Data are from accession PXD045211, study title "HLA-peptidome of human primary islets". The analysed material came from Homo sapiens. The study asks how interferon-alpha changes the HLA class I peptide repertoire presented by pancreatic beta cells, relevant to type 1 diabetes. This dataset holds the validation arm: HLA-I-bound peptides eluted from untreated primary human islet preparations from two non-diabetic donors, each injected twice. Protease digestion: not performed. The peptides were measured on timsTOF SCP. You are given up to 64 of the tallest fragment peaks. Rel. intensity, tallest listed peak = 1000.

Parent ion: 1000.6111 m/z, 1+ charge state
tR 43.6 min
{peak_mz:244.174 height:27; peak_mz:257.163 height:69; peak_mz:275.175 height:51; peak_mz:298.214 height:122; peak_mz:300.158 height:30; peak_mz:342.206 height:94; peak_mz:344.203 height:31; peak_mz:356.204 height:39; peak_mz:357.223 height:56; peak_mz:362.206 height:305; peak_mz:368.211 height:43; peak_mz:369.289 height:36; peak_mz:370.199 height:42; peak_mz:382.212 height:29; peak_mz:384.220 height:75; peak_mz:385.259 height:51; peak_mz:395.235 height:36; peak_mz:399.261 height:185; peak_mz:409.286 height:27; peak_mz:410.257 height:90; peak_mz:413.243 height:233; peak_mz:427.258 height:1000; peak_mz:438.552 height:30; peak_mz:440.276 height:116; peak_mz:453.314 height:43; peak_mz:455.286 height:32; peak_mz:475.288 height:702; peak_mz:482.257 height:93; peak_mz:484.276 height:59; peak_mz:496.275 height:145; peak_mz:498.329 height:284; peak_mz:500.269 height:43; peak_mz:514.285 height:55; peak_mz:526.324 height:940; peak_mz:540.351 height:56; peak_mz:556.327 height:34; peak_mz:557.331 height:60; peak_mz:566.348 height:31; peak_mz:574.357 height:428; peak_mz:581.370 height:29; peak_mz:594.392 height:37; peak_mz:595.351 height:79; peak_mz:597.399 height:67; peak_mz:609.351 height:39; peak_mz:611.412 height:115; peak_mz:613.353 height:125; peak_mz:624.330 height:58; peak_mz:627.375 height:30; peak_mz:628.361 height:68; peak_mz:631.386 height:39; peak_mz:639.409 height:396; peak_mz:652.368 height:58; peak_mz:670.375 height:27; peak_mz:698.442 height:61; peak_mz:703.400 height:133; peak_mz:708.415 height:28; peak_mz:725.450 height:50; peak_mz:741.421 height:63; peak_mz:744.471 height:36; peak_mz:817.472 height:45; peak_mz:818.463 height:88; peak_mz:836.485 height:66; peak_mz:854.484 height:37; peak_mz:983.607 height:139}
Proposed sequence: ALLEVLSQK, very strong
Molecular formula: C45H81N11O14 | Stretches of unproven order: A1-L3, Q8-K9
Marked peaks: {"y2-H2O": 257.16, "y2": 275.18, "b3": 298.21, "int LEV": 342.21, "y3": 362.21, "a4": 399.26, "b4": 427.26, "int LLEV": 455.29, "y4": 475.29, "a5": 498.33, "b5": 526.32, "y5-NH3": 557.33, "y5": 574.36, "a6": 611.41, "b6": 639.41, "y6": 703.40, "b8-H2O": 836.49}